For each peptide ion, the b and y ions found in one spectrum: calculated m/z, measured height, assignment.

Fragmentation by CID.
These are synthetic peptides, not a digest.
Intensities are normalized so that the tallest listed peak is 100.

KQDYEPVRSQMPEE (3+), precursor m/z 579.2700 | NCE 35
186.598 / 1 b3 2+,
257.161 / 1 b2,
268.129 / 1 b4 2+,
277.103 / 1 y2,
332.650 / 1 b5 2+,
372.188 / 1 b3,
374.156 / 27 y3,
381.177 / 1 b6 2+,
430.711 / 1 b7 2+,
438.698 / 1 y7 2+,
488.232 / 1 y8 2+,
505.196 / 5 y4,
508.762 / 3 b8 2+,
535.251 / 1 b4,
536.758 / 1 y9 2+,
552.278 / 1 b9 2+,
601.280 / 1 y10 2+,
616.307 / 6 b10 2+,
633.255 / 1 y5,
664.294 / 1 b5,
681.827 / 100 b11 2+,
682.811 / 14 y11 2+,
720.287 / 1 y6,
730.354 / 3 b12 2+,
740.325 / 1 y12 2+,
761.346 / 1 b6,
794.875 / 51 b13 2+,
804.354 / 1 y13 2+,
860.415 / 1 b7,
876.388 / 1 y7,
1072.509 / 1 y9,
1103.548 / 1 b9

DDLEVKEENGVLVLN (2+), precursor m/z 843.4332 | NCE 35
246.145 / 6 y2,
344.145 / 3 b3,
345.213 / 6 y3,
415.201 / 1 b7 2+,
458.297 / 18 y4,
473.188 / 7 b4,
479.722 / 1 b8 2+,
557.366 / 2 y5,
565.254 / 1 b10 2+,
572.256 / 18 b5,
607.343 / 1 y11 2+,
614.387 / 10 y6,
614.788 / 10 b11 2+,
671.330 / 43 b12 2+,
671.864 / 43 y12 2+,
700.351 / 6 b6,
720.864 / 100 b13 2+,
728.406 / 15 y13 2+,
728.430 / 15 y7,
785.920 / 13 y14 2+,
829.394 / 7 b7,
857.473 / 1 y8,
958.436 / 20 b8,
986.515 / 5 y9,
1072.479 / 8 b9,
1114.610 / 10 y10,
1129.501 / 3 b10,
1213.679 / 6 y11,
1228.569 / 29 b11,
1341.653 / 16 b12,
1342.721 / 21 y12,
1440.722 / 27 b13,
1455.805 / 1 y13,
1553.806 / 1 b14

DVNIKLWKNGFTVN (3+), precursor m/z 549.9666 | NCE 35
215.103 / 8 b2,
232.129 / 1 y2,
329.146 / 3 b3,
333.177 / 1 y3,
342.208 / 1 b6 2+,
390.206 / 1 y7 2+,
435.248 / 2 b7 2+,
442.230 / 4 b4,
480.245 / 1 y4,
483.246 / 2 y8 2+,
499.295 / 1 b8 2+,
537.267 / 4 y5,
539.788 / 1 y9 2+,
556.317 / 1 b9 2+,
570.325 / 1 b5,
584.827 / 1 b10 2+,
603.835 / 6 y10 2+,
658.362 / 4 b11 2+,
660.377 / 5 y11 2+,
683.409 / 3 b6,
708.885 / 24 b12 2+,
717.399 / 90 y12 2+,
758.420 / 100 b13 2+,
766.933 / 1 y13 2+,
779.405 / 1 y7,
869.488 / 9 b7,
965.484 / 1 y8,
997.583 / 1 b8,
1078.568 / 1 y9,
1111.626 / 1 b9

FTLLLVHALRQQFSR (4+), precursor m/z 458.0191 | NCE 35
175.119 / 1 y1,
205.113 / 1 y3 2+,
249.123 / 6 b2,
262.151 / 1 y2,
269.143 / 1 y4 2+,
274.484 / 1 y6 3+,
312.179 / 1 y7 3+,
362.207 / 1 b3,
381.544 / 6 y9 3+,
388.913 / 1 b10 3+,
409.219 / 1 y3,
411.222 / 1 y6 2+,
414.567 / 3 y10 3+,
448.274 / 1 b8 2+,
452.262 / 1 y11 3+,
467.764 / 1 y7 2+,
474.286 / 1 b12 3+,
475.292 / 1 b4,
489.956 / 17 y12 3+,
503.283 / 4 y8 2+,
504.816 / 1 b9 2+,
523.308 / 1 b13 3+,
527.651 / 100 y13 3+,
537.278 / 1 y4,
552.319 / 1 b14 3+,
561.334 / 26 y14 3+,
571.812 / 4 y9 2+,
582.866 / 1 b10 2+,
588.376 / 1 b5,
621.347 / 4 y10 2+,
665.337 / 1 y5,
677.889 / 7 y11 2+,
687.444 / 1 b6,
734.431 / 3 y12 2+,
784.459 / 1 b13 2+,
790.973 / 1 y13 2+,
827.975 / 1 b14 2+,
895.540 / 1 b8

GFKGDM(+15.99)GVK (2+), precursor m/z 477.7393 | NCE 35
147.113 / 8 y1,
205.097 / 4 b2,
246.181 / 4 y2,
253.124 / 2 b5 2+,
283.136 / 73 y5 2+,
303.203 / 20 y3,
333.192 / 4 b3,
355.152 / 4 b7 2+,
375.694 / 79 y7 2+,
390.214 / 9 b4,
404.687 / 7 b8 2+,
450.238 / 77 y4,
505.241 / 39 b5,
565.265 / 8 y5,
622.286 / 100 y6,
652.276 / 6 b6,
709.297 / 5 b7,
750.381 / 24 y7,
808.366 / 24 b8,
897.450 / 1 y8

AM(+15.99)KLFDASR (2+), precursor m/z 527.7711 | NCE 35
175.119 / 4 y1,
219.080 / 17 b2,
224.611 / 1 y4 2+,
262.151 / 3 y2,
298.145 / 1 y5 2+,
304.167 / 1 b5 2+,
333.188 / 51 y3,
347.175 / 15 b3,
354.687 / 1 y6 2+,
361.681 / 1 b6 2+,
397.199 / 4 b7 2+,
418.735 / 50 y7 2+,
448.215 / 22 y4,
460.259 / 30 b4,
492.253 / 13 y8 2+,
595.283 / 100 y5,
607.327 / 8 b5,
708.367 / 99 y6,
722.354 / 31 b6,
793.391 / 2 b7,
836.462 / 57 y7,
880.423 / 2 b8,
983.498 / 1 y8

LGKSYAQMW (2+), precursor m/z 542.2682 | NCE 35
171.113 / 1 b2,
193.624 / 1 b4 2+,
205.097 / 46 y1,
275.155 / 1 b5 2+,
299.208 / 7 b3,
336.138 / 47 y2,
374.703 / 3 b7 2+,
386.240 / 6 b4,
440.223 / 16 b8 2+,
457.215 / 3 y7 2+,
464.196 / 8 y3,
535.233 / 1 y4,
549.303 / 10 b5,
620.340 / 19 b6,
698.297 / 4 y5,
748.399 / 55 b7,
785.329 / 6 y6,
879.439 / 100 b8,
913.424 / 5 y7,
970.445 / 6 y8

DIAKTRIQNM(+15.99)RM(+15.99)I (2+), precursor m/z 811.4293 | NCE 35
300.155 / 1 b3,
343.203 / 1 b6 2+,
428.250 / 1 b4,
435.238 / 1 y3,
463.775 / 1 b8 2+,
469.233 / 1 y7 2+,
529.298 / 1 b5,
547.284 / 1 y8 2+,
582.274 / 2 y4,
594.314 / 1 b10 2+,
597.808 / 2 y9 2+,
661.855 / 2 y10 2+,
672.364 / 16 b11 2+,
685.399 / 4 b6,
696.317 / 8 y5,
697.374 / 5 y11 2+,
745.882 / 13 b12 2+,
753.916 / 100 y12 2+,
798.483 / 3 b7,
824.375 / 1 y6,
926.542 / 4 b8,
937.459 / 3 y7,
1040.585 / 4 b9,
1093.561 / 1 y8,
1187.620 / 1 b10,
1194.608 / 1 y9,
1343.721 / 1 b11

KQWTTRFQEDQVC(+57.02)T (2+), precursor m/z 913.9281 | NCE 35
257.161 / 1 b2,
280.096 / 6 y2,
379.165 / 2 y3,
443.240 / 2 b3,
507.223 / 5 y4,
538.785 / 1 b8 2+,
544.288 / 1 b4,
591.764 / 1 y9 2+,
603.307 / 2 b9 2+,
622.250 / 3 y5,
642.288 / 2 y10 2+,
645.336 / 2 b5,
660.820 / 15 b10 2+,
692.812 / 2 y11 2+,
724.849 / 28 b11 2+,
751.293 / 7 y6,
774.384 / 100 b12 2+,
785.851 / 1 y12 2+,
801.437 / 11 b6,
849.881 / 11 y13 2+,
854.399 / 86 b13 2+,
879.351 / 5 y7,
948.505 / 7 b7,
1026.420 / 3 y8,
1076.564 / 16 b8,
1182.521 / 5 y9,
1205.606 / 18 b9,
1283.568 / 5 y10,
1320.633 / 35 b10,
1384.616 / 8 y11,
1448.692 / 9 b11,
1547.760 / 13 b12,
1570.695 / 10 y12,
1698.754 / 1 y13

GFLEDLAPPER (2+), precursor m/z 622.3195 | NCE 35
175.119 / 1 y1,
205.097 / 1 b2,
285.156 / 1 y5 2+,
304.162 / 1 y2,
318.181 / 1 b3,
341.698 / 1 y6 2+,
401.214 / 2 y3,
447.224 / 2 b4,
463.733 / 1 y8 2+,
498.267 / 100 y4,
520.275 / 3 y9 2+,
562.251 / 2 b5,
569.304 / 17 y5,
593.809 / 1 y10 2+,
675.335 / 11 b6,
682.388 / 3 y6,
746.372 / 71 b7,
797.415 / 5 y7,
843.425 / 1 b8,
926.458 / 4 y8,
940.477 / 1 b9,
1039.542 / 1 y9,
1069.520 / 1 b10

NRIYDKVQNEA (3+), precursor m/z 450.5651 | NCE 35
136.079 / 1 b2 2+,
192.621 / 1 b3 2+,
219.098 / 1 y2,
271.151 / 1 b2,
274.153 / 1 b4 2+,
331.666 / 1 b5 2+,
333.140 / 8 y3,
384.235 / 2 b3,
395.714 / 2 b6 2+,
445.248 / 5 b7 2+,
461.199 / 1 y4,
509.277 / 47 b8 2+,
547.299 / 2 b4,
560.267 / 3 y5,
566.299 / 13 b9 2+,
618.323 / 2 y10 2+,
630.820 / 100 b10 2+,
662.326 / 1 b5,
688.362 / 1 y6,
803.389 / 1 y7

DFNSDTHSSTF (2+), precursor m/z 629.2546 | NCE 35
263.103 / 4 b2,
267.134 / 3 y2,
340.156 / 1 y6 2+,
354.166 / 5 y3,
377.146 / 2 b3,
409.159 / 2 b7 2+,
441.185 / 2 y8 2+,
441.198 / 2 y4,
464.178 / 17 b4,
496.191 / 5 b9 2+,
498.207 / 7 y9 2+,
546.715 / 100 b10 2+,
578.257 / 4 y5,
579.205 / 9 b5,
679.305 / 3 y6,
680.252 / 3 b6,
794.332 / 2 y7,
817.311 / 2 b7,
881.364 / 4 y8,
904.343 / 1 b8,
991.375 / 4 b9,
995.406 / 8 y9,
1092.423 / 9 b10

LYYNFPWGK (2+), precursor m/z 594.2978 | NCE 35
204.134 / 3 y2,
244.137 / 3 y4 2+,
277.155 / 24 b2,
317.671 / 1 y5 2+,
390.214 / 5 y3,
440.218 / 7 b3,
456.224 / 10 y7 2+,
487.266 / 35 y4,
554.261 / 8 b4,
634.335 / 15 y5,
701.329 / 10 b5,
748.378 / 23 y6,
798.382 / 3 b6,
911.441 / 100 y7,
984.461 / 3 b7,
1041.483 / 4 b8,
1074.504 / 4 y8

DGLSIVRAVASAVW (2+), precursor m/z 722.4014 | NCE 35
205.097 / 8 y1,
286.140 / 2 b3,
304.166 / 27 y2,
371.216 / 3 b7 2+,
373.172 / 6 b4,
375.203 / 3 y3,
430.243 / 2 y8 2+,
456.269 / 2 b9 2+,
462.235 / 15 y4,
479.777 / 1 y9 2+,
486.256 / 3 b5,
491.788 / 7 b10 2+,
533.272 / 20 y5,
535.304 / 7 b11 2+,
536.319 / 4 y10 2+,
570.822 / 49 b12 2+,
585.324 / 11 b6,
620.356 / 100 b13 2+,
632.340 / 22 y6,
636.377 / 5 y12 2+,
664.888 / 9 y13 2+,
703.377 / 27 y7,
741.425 / 6 b7,
812.462 / 8 b8,
859.478 / 9 y8,
911.531 / 37 b9,
958.547 / 10 y9,
982.568 / 70 b10,
1069.600 / 9 b11,
1071.631 / 4 y10,
1140.637 / 66 b12,
1158.663 / 2 y11,
1239.706 / 26 b13,
1271.747 / 1 y12